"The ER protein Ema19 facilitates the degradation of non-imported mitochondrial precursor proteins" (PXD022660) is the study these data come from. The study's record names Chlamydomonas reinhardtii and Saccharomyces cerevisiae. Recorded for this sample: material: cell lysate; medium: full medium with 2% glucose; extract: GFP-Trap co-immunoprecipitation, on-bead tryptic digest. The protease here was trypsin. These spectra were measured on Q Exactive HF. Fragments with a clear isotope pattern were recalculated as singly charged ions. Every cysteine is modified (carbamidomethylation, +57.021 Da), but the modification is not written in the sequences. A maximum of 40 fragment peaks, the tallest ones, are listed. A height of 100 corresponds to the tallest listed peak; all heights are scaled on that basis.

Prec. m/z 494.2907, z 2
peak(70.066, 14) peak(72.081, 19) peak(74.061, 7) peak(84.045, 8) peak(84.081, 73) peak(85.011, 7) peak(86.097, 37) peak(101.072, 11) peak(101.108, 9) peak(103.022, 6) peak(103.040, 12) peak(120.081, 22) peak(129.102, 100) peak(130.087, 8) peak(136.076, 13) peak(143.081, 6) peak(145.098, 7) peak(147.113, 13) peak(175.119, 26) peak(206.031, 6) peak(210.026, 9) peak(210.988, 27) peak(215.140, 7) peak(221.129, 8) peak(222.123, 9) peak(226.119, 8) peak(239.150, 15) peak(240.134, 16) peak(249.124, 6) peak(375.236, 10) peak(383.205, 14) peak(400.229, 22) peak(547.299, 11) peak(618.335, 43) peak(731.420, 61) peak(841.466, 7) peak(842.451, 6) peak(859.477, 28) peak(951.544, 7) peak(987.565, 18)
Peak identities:
imm(P)	70.066
imm(Q-NH3)	84.045
imm(K-NH3)	84.081
imm(L/I)	86.097
imm(Q)	101.072
a1+	101.108
imm(F)	120.081
y1+	175.119
internal-PQ	226.119
b2-H2O+	239.150
b2-NH3+	240.134
y3-NH3+	383.205
y3+	400.229
y4+	547.299
y5+	618.335
y6+	731.420
y7-NH3+	842.451
y7+	859.477
Rank 1: KQIAFPQR - 99%
Elemental formula: C45H74N14O11
Monoisotopic mass: 986.5661 Da
Precursor mass error: +0.7 ppm
Bond coverage: 6 of 7
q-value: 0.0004
Precursor neutral mass: 986.567 Da